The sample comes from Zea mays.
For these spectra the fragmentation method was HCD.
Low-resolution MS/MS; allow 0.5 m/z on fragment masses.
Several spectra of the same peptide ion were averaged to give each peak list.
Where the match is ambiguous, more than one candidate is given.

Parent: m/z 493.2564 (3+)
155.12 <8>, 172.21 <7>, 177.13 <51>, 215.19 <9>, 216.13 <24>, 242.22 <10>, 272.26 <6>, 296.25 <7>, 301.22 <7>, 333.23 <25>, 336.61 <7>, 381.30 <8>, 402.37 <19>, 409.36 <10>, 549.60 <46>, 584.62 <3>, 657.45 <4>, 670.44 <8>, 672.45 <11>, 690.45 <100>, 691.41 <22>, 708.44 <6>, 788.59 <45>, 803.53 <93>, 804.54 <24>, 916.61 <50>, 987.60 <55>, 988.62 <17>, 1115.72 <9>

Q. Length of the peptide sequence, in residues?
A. It has 13 residues.

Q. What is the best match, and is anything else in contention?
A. SAGFQALIQYHSR
Chance of being right: 99%

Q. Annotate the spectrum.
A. 216.13 -> b_3; 381.30 -> y_3-H2O; 402.37 -> y_6(2+); 549.60 -> y_9-H2O(2+); 657.45 -> b_7-H2O; 672.45 -> y_5-H2O; 690.45 -> y_5; 691.41 -> y_5 iso1; 788.59 -> b_8; 803.53 -> y_6; 804.54 -> y_6 iso1; 916.61 -> y_7 or b_9; 987.60 -> y_8; 988.62 -> y_8 iso1; 1115.72 -> y_9